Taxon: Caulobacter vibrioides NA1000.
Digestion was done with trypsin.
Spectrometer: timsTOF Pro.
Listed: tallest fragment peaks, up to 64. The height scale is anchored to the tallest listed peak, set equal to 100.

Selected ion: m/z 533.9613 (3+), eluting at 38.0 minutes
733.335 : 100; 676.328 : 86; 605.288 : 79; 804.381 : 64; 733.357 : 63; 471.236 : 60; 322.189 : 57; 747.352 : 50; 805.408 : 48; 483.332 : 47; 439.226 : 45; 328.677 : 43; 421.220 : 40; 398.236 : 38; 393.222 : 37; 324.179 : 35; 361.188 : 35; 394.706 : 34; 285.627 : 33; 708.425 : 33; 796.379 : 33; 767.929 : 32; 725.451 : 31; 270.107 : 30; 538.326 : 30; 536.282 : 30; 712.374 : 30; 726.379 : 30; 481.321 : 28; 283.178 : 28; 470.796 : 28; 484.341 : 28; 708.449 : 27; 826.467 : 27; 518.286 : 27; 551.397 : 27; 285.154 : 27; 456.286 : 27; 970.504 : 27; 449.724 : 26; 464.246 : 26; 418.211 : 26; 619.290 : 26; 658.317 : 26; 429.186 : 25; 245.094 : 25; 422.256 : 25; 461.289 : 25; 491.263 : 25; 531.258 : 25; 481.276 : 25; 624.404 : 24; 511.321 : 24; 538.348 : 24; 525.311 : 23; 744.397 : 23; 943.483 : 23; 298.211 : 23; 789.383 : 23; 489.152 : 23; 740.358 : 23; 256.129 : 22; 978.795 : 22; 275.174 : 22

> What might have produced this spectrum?
LLNGLLTAAGADSAGQK (confident)

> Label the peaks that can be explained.
275.174 is y2 | 605.288 is y6 | 676.328 is y7 | 733.357 is y8 | 804.381 is y9 | 398.236 is b4 | 511.321 is b5 | 624.404 is b6 | 725.451 is b7 | 658.317 is y7-18 | 536.282 is y12-18^2+ | 708.425 is b7-17 | 285.154 is int LNG

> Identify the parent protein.
Histidine--tRNA ligase (hisS, Q9A2P3), residues 181 to 197.